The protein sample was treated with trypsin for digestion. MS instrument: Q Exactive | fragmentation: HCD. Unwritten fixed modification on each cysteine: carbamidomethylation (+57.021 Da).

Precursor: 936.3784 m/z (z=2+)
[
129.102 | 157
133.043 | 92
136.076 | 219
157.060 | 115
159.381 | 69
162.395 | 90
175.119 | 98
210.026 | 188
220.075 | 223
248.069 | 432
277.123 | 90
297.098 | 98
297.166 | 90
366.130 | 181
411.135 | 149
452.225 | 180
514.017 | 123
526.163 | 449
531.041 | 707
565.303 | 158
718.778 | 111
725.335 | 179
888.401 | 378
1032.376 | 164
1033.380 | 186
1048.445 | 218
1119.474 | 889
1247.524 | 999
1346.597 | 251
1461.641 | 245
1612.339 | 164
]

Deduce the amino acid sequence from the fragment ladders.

The uncharged mass of the precursor at m/z 936.3784 (2+) is 1870.742 Da.

Here is the y series, read from the C-terminus and starting from water plus a proton (19.018):
y1 175.119: +156.101 = R
y 452.225: +277.106 = a gap that may be N + Y (this step gives no order)
y 565.303: +113.078 = L/I
y 725.335: +160.032 = C(+57.02)
y 888.401: +163.066 = Y
y 1048.445: +160.044 = C(+57.02)
y 1119.474: +71.029 = A
y 1247.524: +128.050 = Q
y 1346.597: +99.073 = V
y 1461.641: +115.044 = D
Going from the last y ion to the whole peptide (MH+): 410.11 = a gap, not read here

The b ladder begins at 1.007 (a proton) and is read from the N-terminus:
b2 248.069: +247.062 = a gap that may be C(+57.02) + S (this step gives no order)
b3 411.135: +163.066 = Y
b4 526.163: +115.028 = D

These steps get as far as [247.062 Da]YDVQACYCL[277.106 Da]R, leaving the gaps open. I and L are not distinguished.

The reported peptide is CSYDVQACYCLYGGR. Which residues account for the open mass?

247.062 = C[Carbamidomethyl]S (calculated 247.063)
277.106 = YGG (calculated 277.106)
Its calculated mass is 1870.744 Da, and the precursor gives 1870.742.

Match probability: 0.99
Interpreted peaks:
- y(10), 1247.524
- y(9), 1119.474
- b(4), 526.163
- b(2), 248.069
- y(7), 888.401
- y(11), 1346.597
- y(12), 1461.641
- a(2), 220.075
- Y immonium, 136.076
- y(8), 1048.445
- int SYD, 366.130
- y(4), 452.225
- y(6), 725.335
- y(5), 565.303
- b(3), 411.135
- y(1), 175.119
- a(1), 133.043